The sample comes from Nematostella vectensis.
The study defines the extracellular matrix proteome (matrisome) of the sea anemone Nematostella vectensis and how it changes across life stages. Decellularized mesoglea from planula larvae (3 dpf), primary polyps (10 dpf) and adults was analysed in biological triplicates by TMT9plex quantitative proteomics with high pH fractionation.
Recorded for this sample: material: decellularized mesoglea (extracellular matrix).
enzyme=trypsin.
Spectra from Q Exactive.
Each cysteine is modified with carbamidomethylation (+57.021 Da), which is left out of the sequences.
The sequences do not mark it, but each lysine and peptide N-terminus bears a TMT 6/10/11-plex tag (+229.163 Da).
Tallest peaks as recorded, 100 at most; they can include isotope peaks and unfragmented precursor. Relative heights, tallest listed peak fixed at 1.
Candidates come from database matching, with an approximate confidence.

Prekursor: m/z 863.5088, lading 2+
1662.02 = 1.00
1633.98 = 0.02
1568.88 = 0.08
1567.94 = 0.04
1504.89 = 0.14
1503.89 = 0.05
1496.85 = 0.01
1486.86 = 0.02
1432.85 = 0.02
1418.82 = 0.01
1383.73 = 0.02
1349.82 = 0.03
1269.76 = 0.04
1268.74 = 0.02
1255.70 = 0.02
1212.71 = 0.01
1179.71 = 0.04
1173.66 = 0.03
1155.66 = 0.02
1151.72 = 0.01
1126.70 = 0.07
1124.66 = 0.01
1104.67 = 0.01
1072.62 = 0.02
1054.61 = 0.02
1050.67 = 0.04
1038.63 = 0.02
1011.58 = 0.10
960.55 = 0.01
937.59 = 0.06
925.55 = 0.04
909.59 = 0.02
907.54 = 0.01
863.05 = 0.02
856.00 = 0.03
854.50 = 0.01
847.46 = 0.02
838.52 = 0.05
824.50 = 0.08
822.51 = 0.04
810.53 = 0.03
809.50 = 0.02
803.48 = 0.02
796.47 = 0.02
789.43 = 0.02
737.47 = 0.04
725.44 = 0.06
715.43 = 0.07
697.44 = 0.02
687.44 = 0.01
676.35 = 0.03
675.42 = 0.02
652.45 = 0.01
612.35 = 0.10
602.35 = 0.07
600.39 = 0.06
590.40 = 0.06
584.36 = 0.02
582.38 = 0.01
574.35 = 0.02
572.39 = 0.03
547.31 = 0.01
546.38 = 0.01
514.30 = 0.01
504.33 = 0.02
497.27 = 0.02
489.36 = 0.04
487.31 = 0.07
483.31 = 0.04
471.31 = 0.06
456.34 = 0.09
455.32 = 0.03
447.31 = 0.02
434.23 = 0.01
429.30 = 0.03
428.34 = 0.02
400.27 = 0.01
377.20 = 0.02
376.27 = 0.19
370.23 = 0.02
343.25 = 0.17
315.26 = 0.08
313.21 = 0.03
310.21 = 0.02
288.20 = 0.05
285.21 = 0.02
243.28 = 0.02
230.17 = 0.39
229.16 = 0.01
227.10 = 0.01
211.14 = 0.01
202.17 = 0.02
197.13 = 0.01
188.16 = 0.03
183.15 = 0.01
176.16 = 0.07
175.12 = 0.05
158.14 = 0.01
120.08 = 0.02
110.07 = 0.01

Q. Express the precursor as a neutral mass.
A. Evaluating 2 × (m/z − 1.00728) gives 1725.003 Da.

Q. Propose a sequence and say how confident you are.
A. M(ox)GIEILSFTIK
Certainty: probable, 90%
Alternatives: n/a

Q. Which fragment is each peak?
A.
| m/z | ion |
|---|---|
| 230.17 | cleaved tag |
| 376.27 | y1+ |
| 612.35 | b4-CH4SO+ |
| 824.50 | y5+ |
| 725.44 | b5-CH4SO+ |
| 937.59 | y6+ |
| 590.40 | y3+ |
| 838.52 | b6-CH4SO+ |
| 1179.71 | y8+ |
| 1050.67 | y7+ |
| 489.36 | y2+ |
| 737.47 | y4+ |
| 483.31 | b3-CH4SO+ |
| 925.55 | b7-CH4SO+ |
| 572.39 | y3-H2O+ |
| 1349.82 | y10+ |
| 1173.66 | b9-CH4SO+ |
| 676.35 | b4+ |
| 675.42 | y10++ |
| 370.23 | b2-CH4SO+ |
| 789.43 | b5+ |
| 120.08 | F immonium |
| 377.20 | b1+ |
| 1072.62 | b8-CH4SO+ |
| 547.31 | b3+ |
| 434.23 | b2+ |
| 854.50 | precursor-H2O++ |

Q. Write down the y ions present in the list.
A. y1, y2, y3, y4, y5, y6, y7, y8 and y10.

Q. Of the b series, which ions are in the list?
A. b1, b2, b3, b4 and b5.

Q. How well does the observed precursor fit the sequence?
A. -7.1 ppm, based on a calculated m/z of 863.5149.

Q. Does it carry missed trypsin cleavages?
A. No.